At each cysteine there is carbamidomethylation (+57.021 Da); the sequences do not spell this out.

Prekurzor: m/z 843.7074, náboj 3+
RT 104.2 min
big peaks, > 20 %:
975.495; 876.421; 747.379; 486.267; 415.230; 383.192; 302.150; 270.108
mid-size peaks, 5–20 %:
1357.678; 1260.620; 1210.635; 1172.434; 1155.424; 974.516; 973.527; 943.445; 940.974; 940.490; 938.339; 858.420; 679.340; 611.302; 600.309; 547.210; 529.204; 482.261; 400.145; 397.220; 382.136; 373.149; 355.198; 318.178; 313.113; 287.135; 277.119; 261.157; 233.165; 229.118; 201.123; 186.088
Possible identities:
  ENSSFEEDYAPGDLVEFNAPGGGK - 0.90
Modified residues: none | Chemical formula: C110H157N27O42 | Matched intensity: 78% | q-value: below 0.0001 | Protein's organism: Cupriavidus metallidurans | Neutral mass: 2528.100 Da | Residues the ladder does not order: E1-D8, Y9-A10, G12-L14, G22-K24
Fragment assignments:
internal-NA	186.088
internal-DL-CO	201.123
internal-DL	229.118
y3	261.157
internal-PGD	270.108
internal-FE	277.119
b3-H2O	313.113
y4	318.178
internal-PGDL	383.192
b4-H2O	400.145
y5	415.230
internal-PGDLV	482.261
y6	486.267
b5-H2O	547.210
y7	600.309
internal-PGDLVE	611.302
y14²⁺	679.340
y8	747.379
y9-H2O	858.420
y9	876.421
b8	938.339
y10	975.495
b10-NH3	1155.424
b10	1172.434
y13	1260.620
y14	1357.678

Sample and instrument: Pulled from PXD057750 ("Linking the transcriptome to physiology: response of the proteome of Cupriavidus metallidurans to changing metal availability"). This one is from Cupriavidus metallidurans CH34. The sample: medium: Tris-buffered mineral salt medium with sodium gluconate. enzyme=trypsin. The measurements used Orbitrap Exploris 480 as the mass spectrometer and HCD for fragmentation.